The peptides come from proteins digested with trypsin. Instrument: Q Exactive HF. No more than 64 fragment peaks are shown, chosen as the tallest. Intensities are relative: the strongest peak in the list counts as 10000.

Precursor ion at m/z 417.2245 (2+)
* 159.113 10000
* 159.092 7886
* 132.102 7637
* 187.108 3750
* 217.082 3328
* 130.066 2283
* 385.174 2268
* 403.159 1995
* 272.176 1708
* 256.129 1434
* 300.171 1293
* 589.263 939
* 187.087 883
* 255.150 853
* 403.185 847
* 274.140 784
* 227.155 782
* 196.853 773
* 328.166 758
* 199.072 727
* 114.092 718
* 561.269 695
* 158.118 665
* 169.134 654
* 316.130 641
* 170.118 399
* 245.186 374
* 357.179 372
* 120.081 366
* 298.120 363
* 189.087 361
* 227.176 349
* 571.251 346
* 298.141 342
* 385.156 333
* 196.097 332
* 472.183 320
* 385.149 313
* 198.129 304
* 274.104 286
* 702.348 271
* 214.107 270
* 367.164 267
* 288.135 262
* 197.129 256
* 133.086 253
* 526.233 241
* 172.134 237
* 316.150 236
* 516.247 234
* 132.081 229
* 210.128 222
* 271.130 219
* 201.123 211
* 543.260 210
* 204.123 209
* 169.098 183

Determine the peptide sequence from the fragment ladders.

Since the precursor at m/z 417.2245 has charge 2+, its neutral mass is 832.434 Da.

Series: b; read from: N-terminus; start: a proton (1.007):
b2 187.108: +186.101 = a gap that could be S + V
b3 274.140: +87.032 = S
b4 403.185: +129.045 = E
b5 589.263: +186.078 = W
b6 702.348: +113.085 = L/I
What remains between the final b ion and the whole peptide (MH+, less water)? 113.08 = L/I

These singly charged ions give only part of the sequence: [186.101 Da]SEWLL. I and L are not distinguished.

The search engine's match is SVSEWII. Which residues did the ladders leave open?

The gap of 186.101 is SV, calculated 186.100.
Whole peptide: calculated 832.433 Da, measured 832.434.

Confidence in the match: probable, 95%
Identified fragments:
114.09: y1-H2O
132.10: y1
159.09: W immonium
159.11: a2
169.10: b2-H2O
187.11: b2
189.09: int SE-CO
199.07: int SE-H2O
217.08: int SE
227.18: y2-H2O
245.19: y2
256.13: b3-H2O
272.18: int WI-CO
274.14: b3
288.14: int EW-CO
298.12: int EW-H2O
298.14: int VSE-H2O
300.17: int WI
316.13: int EW
316.15: int VSE
385.15: int SEW-H2O
385.17: b4-H2O
403.16: int SEW
403.19: b4
516.25: int SEWI
561.27: a5
571.25: b5-H2O
589.26: b5
702.35: b6